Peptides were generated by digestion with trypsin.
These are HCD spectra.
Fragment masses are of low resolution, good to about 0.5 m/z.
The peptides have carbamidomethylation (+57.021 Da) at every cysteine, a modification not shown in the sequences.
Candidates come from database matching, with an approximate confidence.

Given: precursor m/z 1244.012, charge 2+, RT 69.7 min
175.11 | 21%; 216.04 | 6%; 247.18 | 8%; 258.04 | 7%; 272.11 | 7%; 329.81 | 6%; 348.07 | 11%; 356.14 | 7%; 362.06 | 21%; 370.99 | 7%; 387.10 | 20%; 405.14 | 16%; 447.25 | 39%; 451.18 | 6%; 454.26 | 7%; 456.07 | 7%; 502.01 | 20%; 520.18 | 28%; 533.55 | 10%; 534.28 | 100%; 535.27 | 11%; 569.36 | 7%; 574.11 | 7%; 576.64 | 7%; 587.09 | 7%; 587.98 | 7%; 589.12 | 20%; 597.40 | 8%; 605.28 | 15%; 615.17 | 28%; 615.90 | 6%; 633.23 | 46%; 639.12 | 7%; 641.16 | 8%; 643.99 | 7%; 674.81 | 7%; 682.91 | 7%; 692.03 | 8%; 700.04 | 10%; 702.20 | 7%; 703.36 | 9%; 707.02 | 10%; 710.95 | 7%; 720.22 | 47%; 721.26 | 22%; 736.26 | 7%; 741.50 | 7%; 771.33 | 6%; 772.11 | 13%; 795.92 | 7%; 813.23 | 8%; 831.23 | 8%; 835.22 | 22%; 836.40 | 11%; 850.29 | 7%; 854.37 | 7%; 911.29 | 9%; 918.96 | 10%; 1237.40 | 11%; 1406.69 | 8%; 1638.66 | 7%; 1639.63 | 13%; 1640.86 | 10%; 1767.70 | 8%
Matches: {"GTMDDISQEEGSSQGEDSVSGSQ[Deamidated]R": "tentative", "GTMDDISQEEGSSQ[Deamidated]GEDSVSGSQR": "speculative"}
The fragments leave the site open.
Precursor neutral mass: 2486.009 Da
Fragment annotation (top candidate):
mz,ion
175.11,y1
272.11,b3-H2O
387.10,b4-H2O
405.14,b4
502.01,b5-H2O
520.18,b5
535.27,y5
605.28,a6
615.17,b6-H2O
633.23,b6
702.20,b7-H2O
703.36,y7-H2O
720.22,b7
831.23,b8-NH3
836.40,y8
918.96,y18-H2O^2+
1237.40,y12
1639.63,y16
1767.70,y17